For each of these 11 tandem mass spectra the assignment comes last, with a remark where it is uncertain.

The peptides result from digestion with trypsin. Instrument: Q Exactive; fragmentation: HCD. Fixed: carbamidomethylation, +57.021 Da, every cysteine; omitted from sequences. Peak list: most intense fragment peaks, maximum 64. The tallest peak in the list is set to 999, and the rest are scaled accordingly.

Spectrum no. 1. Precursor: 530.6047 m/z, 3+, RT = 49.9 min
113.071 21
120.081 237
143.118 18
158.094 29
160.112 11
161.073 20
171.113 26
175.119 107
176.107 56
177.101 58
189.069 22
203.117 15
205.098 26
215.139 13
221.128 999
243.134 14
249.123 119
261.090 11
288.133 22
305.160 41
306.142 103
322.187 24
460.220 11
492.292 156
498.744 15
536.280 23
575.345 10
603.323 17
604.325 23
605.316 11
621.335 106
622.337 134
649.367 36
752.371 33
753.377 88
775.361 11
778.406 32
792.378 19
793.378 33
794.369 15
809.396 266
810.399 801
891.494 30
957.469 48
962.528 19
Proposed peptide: no confident match
Neutral mass: 1588.792 Da

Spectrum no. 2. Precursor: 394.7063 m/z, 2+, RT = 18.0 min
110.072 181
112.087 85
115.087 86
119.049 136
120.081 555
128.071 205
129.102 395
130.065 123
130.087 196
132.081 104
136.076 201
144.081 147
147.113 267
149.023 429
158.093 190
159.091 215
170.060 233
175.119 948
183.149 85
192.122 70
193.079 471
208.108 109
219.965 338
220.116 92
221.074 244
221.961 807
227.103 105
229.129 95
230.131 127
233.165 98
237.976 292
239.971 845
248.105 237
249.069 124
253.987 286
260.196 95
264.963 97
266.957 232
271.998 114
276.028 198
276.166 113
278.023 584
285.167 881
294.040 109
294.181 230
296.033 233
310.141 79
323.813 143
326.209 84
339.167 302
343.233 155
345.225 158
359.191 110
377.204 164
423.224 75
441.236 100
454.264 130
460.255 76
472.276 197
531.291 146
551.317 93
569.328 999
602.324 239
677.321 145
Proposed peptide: no peptide assigned
Neutral mass: 787.398 Da

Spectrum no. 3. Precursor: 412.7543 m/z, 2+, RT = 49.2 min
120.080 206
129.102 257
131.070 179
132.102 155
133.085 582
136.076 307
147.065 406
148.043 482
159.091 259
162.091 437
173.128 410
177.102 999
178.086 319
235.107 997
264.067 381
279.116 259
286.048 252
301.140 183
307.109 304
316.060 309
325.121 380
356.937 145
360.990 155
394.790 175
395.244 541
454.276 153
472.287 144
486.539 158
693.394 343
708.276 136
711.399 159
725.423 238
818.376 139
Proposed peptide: no reliable match
Neutral mass: 823.494 Da

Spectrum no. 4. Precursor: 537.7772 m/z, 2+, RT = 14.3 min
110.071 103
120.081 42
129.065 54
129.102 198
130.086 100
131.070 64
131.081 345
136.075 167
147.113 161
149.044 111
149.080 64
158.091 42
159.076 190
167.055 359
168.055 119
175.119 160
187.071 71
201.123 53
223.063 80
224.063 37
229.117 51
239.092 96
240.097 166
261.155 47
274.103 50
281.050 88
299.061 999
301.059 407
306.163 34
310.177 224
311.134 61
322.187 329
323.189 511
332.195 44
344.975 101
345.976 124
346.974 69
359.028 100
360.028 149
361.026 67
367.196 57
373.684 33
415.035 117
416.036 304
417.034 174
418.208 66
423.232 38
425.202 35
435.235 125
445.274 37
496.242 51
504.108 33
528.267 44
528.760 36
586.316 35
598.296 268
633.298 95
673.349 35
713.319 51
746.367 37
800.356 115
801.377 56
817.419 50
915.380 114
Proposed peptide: ESGEQVLANK
P(correct): 0.70
Neutral mass: 1073.540 Da
Assigned peaks: 147.113: y1, 261.155: y2, 332.195: y3, 445.274: y4, 274.103: b3, 129.102: y1-H2O, 130.086: y1-NH3

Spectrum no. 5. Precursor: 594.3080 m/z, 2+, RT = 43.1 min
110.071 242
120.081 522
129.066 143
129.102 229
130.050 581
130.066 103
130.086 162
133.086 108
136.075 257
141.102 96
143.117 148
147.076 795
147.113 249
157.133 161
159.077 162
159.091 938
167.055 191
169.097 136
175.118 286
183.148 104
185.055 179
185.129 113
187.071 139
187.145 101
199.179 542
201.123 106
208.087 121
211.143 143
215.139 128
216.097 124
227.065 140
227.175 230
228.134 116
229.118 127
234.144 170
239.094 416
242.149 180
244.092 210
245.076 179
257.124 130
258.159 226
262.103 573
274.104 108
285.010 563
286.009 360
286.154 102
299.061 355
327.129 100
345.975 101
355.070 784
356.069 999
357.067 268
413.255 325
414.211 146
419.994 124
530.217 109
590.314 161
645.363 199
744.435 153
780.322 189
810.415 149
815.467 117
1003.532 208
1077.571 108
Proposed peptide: unknown
Neutral mass: 1186.601 Da

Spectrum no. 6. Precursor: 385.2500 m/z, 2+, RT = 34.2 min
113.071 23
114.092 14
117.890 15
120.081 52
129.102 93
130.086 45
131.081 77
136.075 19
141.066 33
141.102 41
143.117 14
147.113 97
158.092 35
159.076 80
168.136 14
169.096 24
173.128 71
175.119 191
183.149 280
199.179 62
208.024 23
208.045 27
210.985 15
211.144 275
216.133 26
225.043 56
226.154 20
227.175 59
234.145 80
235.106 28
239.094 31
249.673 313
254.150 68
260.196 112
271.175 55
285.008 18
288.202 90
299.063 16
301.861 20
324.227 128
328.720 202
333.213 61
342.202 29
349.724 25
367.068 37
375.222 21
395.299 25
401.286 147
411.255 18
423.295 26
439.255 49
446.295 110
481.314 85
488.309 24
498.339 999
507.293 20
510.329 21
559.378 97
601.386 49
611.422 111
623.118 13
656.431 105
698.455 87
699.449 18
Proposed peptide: ASLPLIR
P(correct): 0.95
Monoisotopic mass: 768.4858 Da | Error: -0.4 ppm | Matched intensity: 62% | Neutral mass: 768.485 Da
Assigned peaks: 175.119: y1, 288.202: y2, 401.286: y3, 498.339: y4, 249.673: y4²⁺, 611.422: y5, 698.455: y6, 159.076: b2, 158.092: y1-NH3, 271.175: y2-NH3, 481.314: y4-NH3, 141.066: b2-H2O, 254.150: b3-H2O, 131.081: a2, 183.149: internal LP-CO, 199.179: internal LI-CO, 211.144: internal LP, 227.175: internal LI, 324.227: internal LPL

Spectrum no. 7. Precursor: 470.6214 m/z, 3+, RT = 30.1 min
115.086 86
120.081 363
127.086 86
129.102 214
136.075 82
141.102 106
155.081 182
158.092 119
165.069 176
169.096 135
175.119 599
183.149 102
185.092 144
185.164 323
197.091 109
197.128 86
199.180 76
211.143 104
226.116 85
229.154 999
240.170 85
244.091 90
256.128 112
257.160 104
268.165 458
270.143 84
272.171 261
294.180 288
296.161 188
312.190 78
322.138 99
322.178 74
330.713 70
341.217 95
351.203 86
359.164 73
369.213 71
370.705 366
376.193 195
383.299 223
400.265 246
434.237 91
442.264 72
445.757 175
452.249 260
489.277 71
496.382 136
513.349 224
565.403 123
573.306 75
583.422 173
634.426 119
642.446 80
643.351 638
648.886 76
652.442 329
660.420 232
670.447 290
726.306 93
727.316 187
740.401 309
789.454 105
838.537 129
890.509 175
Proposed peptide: no peptide assigned
Neutral mass: 1408.842 Da

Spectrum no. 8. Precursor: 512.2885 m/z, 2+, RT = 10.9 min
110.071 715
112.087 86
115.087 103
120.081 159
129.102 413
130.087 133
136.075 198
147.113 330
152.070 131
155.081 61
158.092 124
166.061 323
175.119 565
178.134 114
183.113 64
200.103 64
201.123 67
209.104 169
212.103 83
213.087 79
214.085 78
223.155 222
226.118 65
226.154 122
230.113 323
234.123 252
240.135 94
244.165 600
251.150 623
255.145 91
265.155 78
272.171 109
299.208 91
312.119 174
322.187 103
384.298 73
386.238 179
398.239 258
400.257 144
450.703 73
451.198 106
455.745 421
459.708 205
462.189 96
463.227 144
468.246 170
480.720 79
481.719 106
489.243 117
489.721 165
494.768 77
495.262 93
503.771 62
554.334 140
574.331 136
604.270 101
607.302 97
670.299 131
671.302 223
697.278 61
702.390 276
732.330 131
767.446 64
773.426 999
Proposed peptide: LHAQQISAR
P(correct): 0.90
Monoisotopic mass: 1022.5621 Da | Error: +0.3 ppm | Matched intensity: 36% | Neutral mass: 1022.562 Da
Assigned peaks: 175.119: y1, 574.331: y5, 702.390: y6, 773.426: y7, 455.745: y8²⁺, 251.150: b2, 322.187: b3, 158.092: y1-NH3, 223.155: a2, 503.771: p-NH3²⁺, 110.071: Imm-H, 112.087: Imm-R-NH3

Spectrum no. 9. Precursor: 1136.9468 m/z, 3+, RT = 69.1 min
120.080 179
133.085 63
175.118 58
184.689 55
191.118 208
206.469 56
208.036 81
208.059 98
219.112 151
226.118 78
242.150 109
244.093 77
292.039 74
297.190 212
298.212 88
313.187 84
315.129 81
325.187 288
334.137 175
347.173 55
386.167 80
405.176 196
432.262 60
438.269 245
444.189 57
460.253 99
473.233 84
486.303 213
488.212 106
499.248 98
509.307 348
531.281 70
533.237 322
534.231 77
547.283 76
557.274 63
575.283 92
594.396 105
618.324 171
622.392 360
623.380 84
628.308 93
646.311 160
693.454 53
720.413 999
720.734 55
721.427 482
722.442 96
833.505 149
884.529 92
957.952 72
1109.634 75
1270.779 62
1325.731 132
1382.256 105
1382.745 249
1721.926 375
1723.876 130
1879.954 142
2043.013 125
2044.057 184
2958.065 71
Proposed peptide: AFADAGIPAGVIALVYGTPADISEYLIPHPTIR
P(correct): 0.90
Monoisotopic mass: 3407.8129 Da | Error: +1.7 ppm | Matched intensity: 57% | Neutral mass: 3407.819 Da
Assigned peaks: 175.118: y1, 486.303: y4, 720.413: y6, 833.505: y7, 1109.634: y9, 1325.731: y11, 1721.926: y15, 1879.954: y17, 1382.256: y26²⁺, 219.112: b2, 405.176: b4, 533.237: b6, 646.311: b7, 628.308: b7-H2O, 191.118: a2, 618.324: a7, 226.118: internal PAG, 242.150: internal AGI, 244.093: internal DAG, 298.212: internal IAL, 315.129: internal ADAG, 325.187: internal PAGV, 334.137: internal FAD, 438.269: internal PAGVI, 509.307: internal PAGVIA, 120.080: Imm-F

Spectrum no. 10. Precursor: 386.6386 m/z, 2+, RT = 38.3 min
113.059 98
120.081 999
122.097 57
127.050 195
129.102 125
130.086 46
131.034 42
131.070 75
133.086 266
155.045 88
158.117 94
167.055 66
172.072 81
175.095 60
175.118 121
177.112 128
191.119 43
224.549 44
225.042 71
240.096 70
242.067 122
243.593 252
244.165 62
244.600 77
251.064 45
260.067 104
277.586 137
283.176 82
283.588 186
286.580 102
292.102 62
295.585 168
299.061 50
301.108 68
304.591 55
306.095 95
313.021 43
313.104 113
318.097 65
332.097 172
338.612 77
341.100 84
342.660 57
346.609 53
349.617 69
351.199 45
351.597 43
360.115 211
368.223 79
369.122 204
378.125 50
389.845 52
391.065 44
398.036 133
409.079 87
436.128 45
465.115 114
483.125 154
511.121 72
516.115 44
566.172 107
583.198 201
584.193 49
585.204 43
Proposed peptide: none found
Neutral mass: 771.263 Da

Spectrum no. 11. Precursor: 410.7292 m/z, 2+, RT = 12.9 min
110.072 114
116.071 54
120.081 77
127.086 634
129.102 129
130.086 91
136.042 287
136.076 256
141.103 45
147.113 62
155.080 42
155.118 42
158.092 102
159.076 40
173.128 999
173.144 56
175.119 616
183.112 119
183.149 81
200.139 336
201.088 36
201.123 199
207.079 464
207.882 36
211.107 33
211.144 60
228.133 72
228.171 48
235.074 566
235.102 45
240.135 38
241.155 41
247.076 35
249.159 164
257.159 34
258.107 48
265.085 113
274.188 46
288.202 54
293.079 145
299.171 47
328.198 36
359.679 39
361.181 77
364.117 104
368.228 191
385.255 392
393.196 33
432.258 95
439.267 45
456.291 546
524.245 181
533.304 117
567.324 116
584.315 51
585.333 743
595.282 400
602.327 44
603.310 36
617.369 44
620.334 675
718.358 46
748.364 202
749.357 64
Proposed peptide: SLSTSAVR
P(correct): 0.90
Monoisotopic mass: 819.4450 Da | Error: -1.4 ppm | Matched intensity: 29% | Neutral mass: 819.444 Da
Assigned peaks: 175.119: y1, 274.188: y2, 432.258: y4, 533.304: y5, 620.334: y6, 201.123: b2, 158.092: y1-NH3, 257.159: y2-NH3, 328.198: y3-NH3, 602.327: y6-H2O, 603.310: y6-NH3, 183.112: b2-H2O, 173.128: a2